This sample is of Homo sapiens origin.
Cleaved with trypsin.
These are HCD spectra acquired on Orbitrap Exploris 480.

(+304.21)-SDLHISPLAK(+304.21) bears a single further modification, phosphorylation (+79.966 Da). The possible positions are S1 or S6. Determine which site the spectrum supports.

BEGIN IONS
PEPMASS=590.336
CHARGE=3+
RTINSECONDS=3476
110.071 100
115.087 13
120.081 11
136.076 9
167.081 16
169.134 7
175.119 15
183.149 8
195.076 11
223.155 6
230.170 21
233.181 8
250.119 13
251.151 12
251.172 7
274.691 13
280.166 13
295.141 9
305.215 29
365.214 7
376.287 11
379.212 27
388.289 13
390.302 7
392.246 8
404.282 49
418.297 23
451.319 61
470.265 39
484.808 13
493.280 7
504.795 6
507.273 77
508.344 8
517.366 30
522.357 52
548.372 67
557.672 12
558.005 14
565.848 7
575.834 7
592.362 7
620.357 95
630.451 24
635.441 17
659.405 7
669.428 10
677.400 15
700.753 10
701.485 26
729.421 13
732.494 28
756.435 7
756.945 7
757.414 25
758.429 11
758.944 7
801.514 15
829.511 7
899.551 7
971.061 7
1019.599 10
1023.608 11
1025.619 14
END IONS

The modified residue is S6: (+304.21)-SDLHIS(+79.97)PLAK(+304.21). With the modification on S6 there is a fit to b4++ at 379.212, b2 at 507.273 and b3 at 620.357; with it on S1 there is not.

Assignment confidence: 99%
Interpreted peaks: 451.319 -> y1, 522.357 -> y2, 635.441 -> y3, 732.494 -> y4, 392.246 -> b1, 507.273 -> b2, 620.357 -> b3, 757.414 -> b4, 379.212 -> b4++, 801.514 -> y5-H3PO4, 470.265 -> b6-H3PO4++, 592.362 -> a3, 729.421 -> a4, 557.672 -> precursor-H3PO4+++, 223.155 -> int. LH-CO, 251.151 -> int. LH, 110.071 -> imm. H, 305.215 -> tag ion, 558.005 -> precursor-H3PO4+++ isotope